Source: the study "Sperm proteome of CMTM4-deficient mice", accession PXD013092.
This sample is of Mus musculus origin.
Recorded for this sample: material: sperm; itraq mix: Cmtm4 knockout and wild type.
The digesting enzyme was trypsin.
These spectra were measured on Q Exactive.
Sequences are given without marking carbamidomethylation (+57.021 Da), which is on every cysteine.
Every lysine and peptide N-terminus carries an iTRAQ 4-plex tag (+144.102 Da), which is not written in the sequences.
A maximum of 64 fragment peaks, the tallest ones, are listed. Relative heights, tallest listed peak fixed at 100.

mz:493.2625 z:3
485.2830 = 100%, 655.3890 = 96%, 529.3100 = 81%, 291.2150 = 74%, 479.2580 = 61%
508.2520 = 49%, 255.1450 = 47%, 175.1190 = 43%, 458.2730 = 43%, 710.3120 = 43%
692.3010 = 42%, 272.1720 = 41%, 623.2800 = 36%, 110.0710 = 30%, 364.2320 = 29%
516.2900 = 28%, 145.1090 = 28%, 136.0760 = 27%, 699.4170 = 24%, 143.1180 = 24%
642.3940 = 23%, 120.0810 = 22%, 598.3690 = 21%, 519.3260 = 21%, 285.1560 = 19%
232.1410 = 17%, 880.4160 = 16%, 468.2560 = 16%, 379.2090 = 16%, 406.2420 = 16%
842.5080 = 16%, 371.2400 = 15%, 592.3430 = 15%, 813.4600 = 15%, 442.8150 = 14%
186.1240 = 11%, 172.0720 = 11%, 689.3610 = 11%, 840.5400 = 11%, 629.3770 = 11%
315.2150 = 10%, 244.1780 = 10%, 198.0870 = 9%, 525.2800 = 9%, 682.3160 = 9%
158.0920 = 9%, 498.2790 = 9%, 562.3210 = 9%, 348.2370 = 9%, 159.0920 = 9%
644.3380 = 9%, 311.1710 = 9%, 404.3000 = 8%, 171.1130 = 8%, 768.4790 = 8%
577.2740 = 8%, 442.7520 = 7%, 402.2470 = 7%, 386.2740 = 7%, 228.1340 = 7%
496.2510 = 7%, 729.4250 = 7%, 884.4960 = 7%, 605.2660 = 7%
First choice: SFEN[+0.9840]SLGINVPR, confident, 99%
PTMs: deamidation on N4 | Molecular formula: C62[13C]3H104N17[15N]O21 | Intensity explained: 52% | From protein: UTP--glucose-1-phosphate uridylyltransferase (Ugp2, Q91ZJ5) | Location: 378-389 | Protein's organism: Mus musculus
Peak assignments: 120.0810 [imm F], 143.1180 [LG-CO internal], 145.1090 [cleaved tag], 158.0920 [y1-NH3+], 171.1130 [LG internal], 175.1190 [y1+], 186.1240 [y3++], 228.1340 [IN internal], 232.1410 [b1+], 255.1450 [y2-NH3+], 272.1720 [y2+], 285.1560 [GIN internal], 311.1710 [NVP internal], 371.2400 [y3+], 379.2090 [b2+], 468.2560 [y4-NH3+], 485.2830 [y4+], 508.2520 [b3+], 598.3690 [y5+], 605.2660 [b4-H2O+], 623.2800 [b4+], 655.3890 [y6+], 682.3160 [a5+], 692.3010 [b5-H2O+], 710.3120 [b5+], 768.4790 [y7+], 880.4160 [b7+]